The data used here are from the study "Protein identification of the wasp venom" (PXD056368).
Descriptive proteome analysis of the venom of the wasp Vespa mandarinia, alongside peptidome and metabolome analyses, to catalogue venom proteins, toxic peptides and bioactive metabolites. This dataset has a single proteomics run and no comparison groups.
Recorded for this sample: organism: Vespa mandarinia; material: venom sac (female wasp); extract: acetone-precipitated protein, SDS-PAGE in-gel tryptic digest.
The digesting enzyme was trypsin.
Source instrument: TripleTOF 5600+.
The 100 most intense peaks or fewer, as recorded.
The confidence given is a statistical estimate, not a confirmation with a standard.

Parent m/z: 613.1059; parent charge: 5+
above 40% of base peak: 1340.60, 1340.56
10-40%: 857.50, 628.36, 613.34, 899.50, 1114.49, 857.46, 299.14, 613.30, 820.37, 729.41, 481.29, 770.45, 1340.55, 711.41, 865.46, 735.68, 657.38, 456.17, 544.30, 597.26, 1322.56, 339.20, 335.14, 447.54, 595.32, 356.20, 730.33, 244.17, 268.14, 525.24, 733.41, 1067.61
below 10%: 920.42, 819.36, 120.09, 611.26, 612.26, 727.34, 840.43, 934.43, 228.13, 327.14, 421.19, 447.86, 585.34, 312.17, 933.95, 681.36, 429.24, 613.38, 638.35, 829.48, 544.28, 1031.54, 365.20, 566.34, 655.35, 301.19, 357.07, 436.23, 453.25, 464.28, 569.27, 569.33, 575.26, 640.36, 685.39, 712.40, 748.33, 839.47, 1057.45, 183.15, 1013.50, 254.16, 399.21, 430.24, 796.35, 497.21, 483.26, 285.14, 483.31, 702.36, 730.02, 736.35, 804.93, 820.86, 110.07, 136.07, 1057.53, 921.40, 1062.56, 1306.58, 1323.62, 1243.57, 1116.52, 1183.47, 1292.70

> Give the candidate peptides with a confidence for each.
QRPVFTQPLQNIDAIPEGHTAHFEC[Carbamidomethyl]R [very high, 99%]

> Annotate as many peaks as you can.
imm H (110.07) | b2-NH3 (268.14) | y2 (335.14) | internal QPL (339.20) | b6-H2O²⁺ (356.20) | b6²⁺ (365.20) | b7²⁺ (429.24) | internal PLQN (453.25) | b4 (481.29) | y4 (611.26) | b5 (628.36) | b11²⁺ (655.35) | internal PLQNID (681.36) | y12²⁺ (727.34) | b6 (729.41) | y19³⁺ (735.68) | y5 (748.33) | b14²⁺ (804.93) | y6 (819.36) | y14²⁺ (820.37) | b7-NH3 (840.43) | b7 (857.46) | y7 (920.42) | y8 (1057.45) | b19-H2O²⁺ (1062.56) | b9 (1067.61) | y9 (1114.49) | b11-NH3 (1292.70) | y11-H2O (1322.56) | y11 (1340.56)

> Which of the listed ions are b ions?
b4, b5, b6, b7, b9, b11 and b14.

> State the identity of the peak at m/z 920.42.
m/z 920.42 is identified as y7, representing the last 7 residues (TAHFECR), charge 1+.

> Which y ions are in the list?
y2, y4, y5, y6, y7, y8, y9, y11, y12, y14 and y19.

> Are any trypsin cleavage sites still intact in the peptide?
Count: 0.